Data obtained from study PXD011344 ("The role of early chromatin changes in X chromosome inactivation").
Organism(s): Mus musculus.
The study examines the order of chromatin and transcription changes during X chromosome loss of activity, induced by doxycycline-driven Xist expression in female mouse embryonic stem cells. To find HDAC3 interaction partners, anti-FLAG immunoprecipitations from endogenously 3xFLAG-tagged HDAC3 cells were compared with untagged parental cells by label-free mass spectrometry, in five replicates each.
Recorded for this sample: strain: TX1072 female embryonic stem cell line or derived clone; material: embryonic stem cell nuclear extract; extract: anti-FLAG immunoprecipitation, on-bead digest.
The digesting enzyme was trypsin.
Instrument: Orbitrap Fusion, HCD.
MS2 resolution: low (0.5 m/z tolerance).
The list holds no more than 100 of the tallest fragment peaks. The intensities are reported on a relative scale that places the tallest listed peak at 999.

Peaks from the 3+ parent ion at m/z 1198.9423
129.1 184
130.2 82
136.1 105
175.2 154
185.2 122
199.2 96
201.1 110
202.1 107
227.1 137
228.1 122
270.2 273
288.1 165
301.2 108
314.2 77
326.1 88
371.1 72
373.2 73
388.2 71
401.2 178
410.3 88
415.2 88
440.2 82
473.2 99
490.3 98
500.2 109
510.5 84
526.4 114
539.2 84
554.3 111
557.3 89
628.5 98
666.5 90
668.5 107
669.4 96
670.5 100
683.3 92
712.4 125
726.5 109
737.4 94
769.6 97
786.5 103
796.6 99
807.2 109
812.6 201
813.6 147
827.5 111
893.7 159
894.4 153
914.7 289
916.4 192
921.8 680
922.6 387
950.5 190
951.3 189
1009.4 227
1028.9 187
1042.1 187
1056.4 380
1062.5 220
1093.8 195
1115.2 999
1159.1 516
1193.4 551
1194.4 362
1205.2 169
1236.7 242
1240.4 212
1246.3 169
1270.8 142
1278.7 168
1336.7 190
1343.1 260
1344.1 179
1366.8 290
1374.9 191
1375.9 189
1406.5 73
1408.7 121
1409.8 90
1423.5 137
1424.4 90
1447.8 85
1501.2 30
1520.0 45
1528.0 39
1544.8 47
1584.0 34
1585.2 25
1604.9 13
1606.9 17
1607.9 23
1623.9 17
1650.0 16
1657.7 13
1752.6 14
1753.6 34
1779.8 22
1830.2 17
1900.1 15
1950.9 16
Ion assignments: 175.2 is y1 +R; 712.4 is y12++; 796.6 is y14++ +PA; 1900.1 is y17 +PPN; 950.5 is y17++; 1115.2 is y20++ +PTM; 1236.7 is y22++ +QD; 1423.5 is y25++ +LFI; 1584.0 is y28++ +PSH; 1056.4 is y28+++; 301.2 is b3 +NSV; 526.4 is b5 +QP; 1240.4 is b23++; 314.2 is y2-NH3; 1406.5 is y12-NH3; 185.2 is b2-NH3; 1042.1 is b19-H2O++; 401.2 is a4; 1366.8 is y24++ or b12
Possible peptides:
* NSVQPSHLFIQDPTMPPNPAPNPLTQLEEARR - likely, 80%